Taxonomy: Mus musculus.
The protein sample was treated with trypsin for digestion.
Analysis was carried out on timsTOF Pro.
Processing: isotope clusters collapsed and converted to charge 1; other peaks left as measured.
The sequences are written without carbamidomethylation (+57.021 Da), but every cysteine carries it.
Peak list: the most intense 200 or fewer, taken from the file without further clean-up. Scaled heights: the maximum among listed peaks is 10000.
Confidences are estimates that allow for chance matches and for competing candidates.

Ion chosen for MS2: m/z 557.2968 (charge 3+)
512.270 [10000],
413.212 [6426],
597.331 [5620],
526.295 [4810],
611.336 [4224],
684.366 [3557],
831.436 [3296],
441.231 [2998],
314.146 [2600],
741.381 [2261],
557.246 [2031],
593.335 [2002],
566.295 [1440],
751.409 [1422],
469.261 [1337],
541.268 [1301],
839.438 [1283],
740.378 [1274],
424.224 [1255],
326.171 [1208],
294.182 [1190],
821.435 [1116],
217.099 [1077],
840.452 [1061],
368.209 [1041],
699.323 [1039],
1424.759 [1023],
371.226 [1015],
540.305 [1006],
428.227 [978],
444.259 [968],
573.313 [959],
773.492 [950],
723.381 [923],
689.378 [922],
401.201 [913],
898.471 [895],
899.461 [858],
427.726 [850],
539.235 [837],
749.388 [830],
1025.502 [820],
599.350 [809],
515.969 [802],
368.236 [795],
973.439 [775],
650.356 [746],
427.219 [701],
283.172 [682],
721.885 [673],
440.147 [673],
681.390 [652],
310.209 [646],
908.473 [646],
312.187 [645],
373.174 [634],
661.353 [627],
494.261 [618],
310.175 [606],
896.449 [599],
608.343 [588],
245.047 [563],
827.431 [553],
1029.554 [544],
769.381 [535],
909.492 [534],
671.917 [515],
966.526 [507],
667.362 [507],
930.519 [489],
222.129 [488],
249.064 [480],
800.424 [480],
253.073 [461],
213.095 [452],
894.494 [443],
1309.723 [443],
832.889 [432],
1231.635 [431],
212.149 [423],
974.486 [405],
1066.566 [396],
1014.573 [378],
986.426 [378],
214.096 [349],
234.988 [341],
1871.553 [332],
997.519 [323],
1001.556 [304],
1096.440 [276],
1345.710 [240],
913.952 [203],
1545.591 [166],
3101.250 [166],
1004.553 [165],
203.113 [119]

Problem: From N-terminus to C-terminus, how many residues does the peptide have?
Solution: 16 residues.

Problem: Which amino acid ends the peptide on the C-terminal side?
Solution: Histidine, symbol H.

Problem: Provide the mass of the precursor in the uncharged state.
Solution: Taking the proton mass 1.00728 off the m/z and then multiplying by 3 gives 1668.869 Da.

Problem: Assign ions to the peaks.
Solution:
  213.095 y2 +GH
  314.146 y3 +T
  413.212 y4 +V
  526.295 y5 +L
  597.331 y6 +A
  684.366 y7 +S
  831.436 y8 +F
  930.519 y9 +V
  1001.556 y10 +A
  1231.635 y12 +TE
  326.171 b3 +DLP
  540.305 b5 +IT
  740.378 b7 +EA
  839.438 b8 +V
  821.435 b8-H2O
  371.226 internal-SALV
  401.201 internal-TEAV
  441.231 internal-PITE
  512.270 internal-PITEA
  611.336 internal-PITEAV

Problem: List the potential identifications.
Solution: DLPITEAVFSALVTGH
How sure: secure

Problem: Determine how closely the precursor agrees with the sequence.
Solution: From the calculated m/z, 557.2980, an error of -2.2 ppm follows.

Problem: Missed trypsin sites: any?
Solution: Missed cleavages: none.